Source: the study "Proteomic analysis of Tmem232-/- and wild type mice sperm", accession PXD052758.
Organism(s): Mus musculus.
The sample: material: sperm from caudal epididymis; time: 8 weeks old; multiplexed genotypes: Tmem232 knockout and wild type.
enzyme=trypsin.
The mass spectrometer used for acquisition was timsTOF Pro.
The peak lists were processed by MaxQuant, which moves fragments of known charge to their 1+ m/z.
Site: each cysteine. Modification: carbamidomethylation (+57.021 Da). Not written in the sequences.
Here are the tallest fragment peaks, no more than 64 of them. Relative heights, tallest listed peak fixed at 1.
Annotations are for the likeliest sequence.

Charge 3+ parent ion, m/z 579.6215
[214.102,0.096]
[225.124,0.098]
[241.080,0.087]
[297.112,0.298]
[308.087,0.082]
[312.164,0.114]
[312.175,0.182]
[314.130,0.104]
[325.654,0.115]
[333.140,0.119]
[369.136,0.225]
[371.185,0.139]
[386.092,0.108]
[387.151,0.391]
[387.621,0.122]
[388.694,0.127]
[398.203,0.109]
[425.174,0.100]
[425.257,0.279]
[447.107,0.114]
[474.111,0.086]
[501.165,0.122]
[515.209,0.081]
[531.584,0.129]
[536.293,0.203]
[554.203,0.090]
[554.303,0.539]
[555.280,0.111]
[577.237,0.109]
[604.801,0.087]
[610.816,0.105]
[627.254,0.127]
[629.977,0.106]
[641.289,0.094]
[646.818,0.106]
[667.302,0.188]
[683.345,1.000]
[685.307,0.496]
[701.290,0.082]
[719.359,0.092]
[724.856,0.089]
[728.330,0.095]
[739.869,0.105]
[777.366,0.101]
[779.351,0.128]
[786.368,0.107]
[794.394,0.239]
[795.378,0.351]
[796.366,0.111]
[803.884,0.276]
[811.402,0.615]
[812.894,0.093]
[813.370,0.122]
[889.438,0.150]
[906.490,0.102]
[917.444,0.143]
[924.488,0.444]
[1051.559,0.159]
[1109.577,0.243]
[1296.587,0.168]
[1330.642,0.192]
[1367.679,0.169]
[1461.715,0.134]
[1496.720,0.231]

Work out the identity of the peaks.
y2 (312.175) | y3 (425.257) | y4 (554.303) | y5 (683.345) | y6 (811.402) | y7 (924.488) | y9 (1109.577) | y9^2 (555.280) | b3 (371.185) | b6 (685.307) | b7 (813.370) | y4-18 (536.293) | y6-17 (794.394) | y7-18 (906.490) | y10-17^2 (610.816) | y13-17^2 (803.884) | b2-17 (225.124) | b6-18 (667.302) | b7-18 (795.378) | QEE-18 internal (369.136) | QEE internal (387.151) | QEEQ internal (515.209)

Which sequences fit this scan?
{"LQEEQGQLQEELHR": 0.99}

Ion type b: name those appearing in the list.
b3, b6 and b7.

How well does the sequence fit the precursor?
The error is -3.6 ppm relative to the theoretical m/z of 579.6236.

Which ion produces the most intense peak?
The peak at m/z 683.345 is the ion y5, which here means the last 5 residues (EELHR), charge 1+.